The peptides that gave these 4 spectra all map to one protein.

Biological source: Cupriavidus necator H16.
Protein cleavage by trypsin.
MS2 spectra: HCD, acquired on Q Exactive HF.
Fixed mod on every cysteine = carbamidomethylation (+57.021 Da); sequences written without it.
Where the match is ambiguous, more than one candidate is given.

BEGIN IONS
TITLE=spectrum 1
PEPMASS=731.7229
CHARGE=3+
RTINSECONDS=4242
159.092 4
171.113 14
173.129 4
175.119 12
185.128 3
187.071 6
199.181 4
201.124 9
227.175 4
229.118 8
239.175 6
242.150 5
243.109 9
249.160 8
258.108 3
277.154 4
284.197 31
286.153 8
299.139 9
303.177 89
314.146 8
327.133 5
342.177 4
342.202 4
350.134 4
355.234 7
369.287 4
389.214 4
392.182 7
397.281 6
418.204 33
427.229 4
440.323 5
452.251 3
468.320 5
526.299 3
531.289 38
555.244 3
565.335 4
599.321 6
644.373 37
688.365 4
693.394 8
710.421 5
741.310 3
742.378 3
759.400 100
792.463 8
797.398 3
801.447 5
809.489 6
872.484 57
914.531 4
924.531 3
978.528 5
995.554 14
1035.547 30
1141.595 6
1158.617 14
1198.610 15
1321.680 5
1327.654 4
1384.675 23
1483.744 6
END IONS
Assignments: 175.119 = y1; 303.177 = y2; 418.204 = y3; 531.289 = y4; 644.373 = y5; 759.400 = y6; 872.484 = y7; 1035.547 = y8; 1198.610 = y9; 1327.654 = y10; 1384.675 = y11; 1483.744 = y12; 742.378 = y12 2+; 171.113 = b2; 284.197 = b3; 397.281 = b4; 468.320 = b5; 710.421 = b7; 809.489 = b8; 995.554 = b10; 1158.617 = b11; 1321.680 = b12; 286.153 = y2-NH3; 797.398 = y13-H2O 2+; 565.335 = b6-NH3; 693.394 = b7-NH3; 792.463 = b8-NH3; 978.528 = b10-NH3; 1141.595 = b11-NH3; 369.287 = a4; 440.323 = a5; 185.128 = internal LA; 187.071 = internal GE; 199.181 = internal LL-CO; 201.124 = internal LD-CO; 227.175 = internal LL; 229.118 = internal LD; 243.109 = internal NQ; 249.160 = internal YL-CO; 277.154 = internal YL; 299.139 = internal YY-CO; 314.146 = internal ANQ; 327.133 = internal YY; 342.177 = internal NQV; 342.202 = internal LDL; 350.134 = internal GEY; 392.182 = internal YLD; 427.229 = internal LANQ; 555.244 = internal YYLD
Rank 1: GLLLANQVGEYYLDLLDQR
ID confidence: 99%
Next best: none in contention

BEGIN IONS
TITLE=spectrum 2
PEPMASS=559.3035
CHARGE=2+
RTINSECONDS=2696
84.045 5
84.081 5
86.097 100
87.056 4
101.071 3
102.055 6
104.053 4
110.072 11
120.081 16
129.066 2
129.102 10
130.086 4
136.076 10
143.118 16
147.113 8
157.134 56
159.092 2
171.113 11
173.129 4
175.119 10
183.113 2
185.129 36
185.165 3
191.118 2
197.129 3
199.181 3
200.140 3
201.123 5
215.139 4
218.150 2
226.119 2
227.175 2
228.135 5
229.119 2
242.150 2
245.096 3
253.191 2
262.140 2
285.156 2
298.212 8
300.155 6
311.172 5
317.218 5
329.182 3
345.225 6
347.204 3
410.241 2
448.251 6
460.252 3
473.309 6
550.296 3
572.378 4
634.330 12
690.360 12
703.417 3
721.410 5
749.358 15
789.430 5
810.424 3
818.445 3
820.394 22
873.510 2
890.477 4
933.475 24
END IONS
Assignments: 175.119 = y1; 347.204 = y3; 448.251 = y4; 634.330 = y5; 749.358 = y6; 820.394 = y7; 933.475 = y8; 185.129 = b2; 298.212 = b3; 157.134 = a2; 550.296 = parent-H2O 2+; 199.181 = internal LL-CO; 227.175 = internal LL; 86.097 = Imm-L/I; 159.092 = Imm-W
Rank 1: ALLADWTTAR
ID confidence: 99%
Next best: none in contention
Likely also present: ALDDMVGVGLK, charge 2, m/z 559.30; its peaks: 147.113 = y1; 300.155 = b3; 317.218 = y3; 473.309 = y5; 572.378 = y6; 703.417 = y7; 818.445 = y8

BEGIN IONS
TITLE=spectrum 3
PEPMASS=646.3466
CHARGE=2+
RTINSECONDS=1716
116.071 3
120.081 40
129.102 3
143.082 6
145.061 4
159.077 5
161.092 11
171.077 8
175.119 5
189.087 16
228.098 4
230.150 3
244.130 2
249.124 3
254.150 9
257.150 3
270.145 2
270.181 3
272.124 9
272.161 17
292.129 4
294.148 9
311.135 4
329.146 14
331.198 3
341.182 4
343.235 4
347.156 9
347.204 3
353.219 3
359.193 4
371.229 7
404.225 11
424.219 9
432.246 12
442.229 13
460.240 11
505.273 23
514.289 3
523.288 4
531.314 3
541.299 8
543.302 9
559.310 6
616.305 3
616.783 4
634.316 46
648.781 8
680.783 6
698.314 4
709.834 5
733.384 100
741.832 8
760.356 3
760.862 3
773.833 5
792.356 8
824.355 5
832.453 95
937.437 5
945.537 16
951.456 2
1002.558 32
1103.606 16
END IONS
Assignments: 175.119 = y1; 347.204 = y3; 404.225 = y4; 505.273 = y5; 634.316 = y6; 733.384 = y7; 832.453 = y8; 945.537 = y9; 1002.558 = y10; 1103.606 = y11; 189.087 = b2; 347.156 = b4; 460.240 = b5; 559.310 = b6; 616.305 = y6-H2O; 543.302 = y11-H2O 2+; 171.077 = b2-H2O; 272.124 = b3-H2O; 329.146 = b4-H2O; 442.229 = b5-H2O; 541.299 = b6-H2O; 161.092 = a2; 432.246 = a5; 531.314 = a6; 159.077 = internal TG; 254.150 = internal TGL-H2O; 270.181 = internal GLV; 272.161 = internal TGL; 359.193 = internal STGL; 371.229 = internal TGLV
Rank 1: TSTGLVVETGTAR
ID confidence: 99%
Next best: none in contention

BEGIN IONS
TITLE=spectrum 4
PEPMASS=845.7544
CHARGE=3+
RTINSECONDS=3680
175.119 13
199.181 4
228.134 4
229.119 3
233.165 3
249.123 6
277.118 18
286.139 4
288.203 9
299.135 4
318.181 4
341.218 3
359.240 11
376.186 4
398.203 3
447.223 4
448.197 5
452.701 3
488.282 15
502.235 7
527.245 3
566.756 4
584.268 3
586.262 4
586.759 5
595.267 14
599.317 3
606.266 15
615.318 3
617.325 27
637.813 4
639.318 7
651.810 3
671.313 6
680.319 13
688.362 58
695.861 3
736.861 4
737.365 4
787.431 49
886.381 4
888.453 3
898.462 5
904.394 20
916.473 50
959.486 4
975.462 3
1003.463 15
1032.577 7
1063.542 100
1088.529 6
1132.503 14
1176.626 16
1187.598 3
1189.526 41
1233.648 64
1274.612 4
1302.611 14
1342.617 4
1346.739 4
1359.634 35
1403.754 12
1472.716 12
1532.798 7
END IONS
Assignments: 175.119 = y1; 288.203 = y2; 359.240 = y3; 488.282 = y4; 617.325 = y5; 688.362 = y6; 787.431 = y7; 916.473 = y8; 1063.542 = y9; 1176.626 = y10; 1233.648 = y11; 1346.739 = y12; 1403.754 = y13; 1532.798 = y14; 448.197 = b3; 606.266 = b5; 904.394 = b8; 452.701 = b8 2+; 1003.463 = b9; 502.235 = b9 2+; 1132.503 = b10; 566.756 = b10 2+; 1189.526 = b11; 595.267 = b11 2+; 1302.611 = b12; 651.810 = b12 2+; 1359.634 = b13; 680.319 = b13 2+; 1472.716 = b14; 736.861 = b14 2+; 599.317 = y5-H2O; 898.462 = y8-H2O; 886.381 = b8-H2O; 586.262 = b11-H2O 2+; 586.759 = b11-NH3 2+; 1342.617 = b13-NH3; 671.313 = b13-H2O 2+; 975.462 = a9; 1274.612 = a12; 228.134 = internal GIG; 229.119 = internal VE; 249.123 = internal FE-CO; 277.118 = internal FE; 286.139 = internal TPS; 299.135 = internal PSN; 318.181 = internal GIF; 341.218 = internal GIGI; 376.186 = internal FEV; 398.203 = internal PSNV; 447.223 = internal GIFE; 527.245 = internal PSNVE; 584.268 = internal PSNVEG; 737.365 = b14 2+ isotope
Rank 1: YFHGTPSNVEGIGIFEVAEEALR
ID confidence: 99%
Next best: none in contention

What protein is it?
Glutamate synthase [NADPH] large chain (gltB1, Q0K672).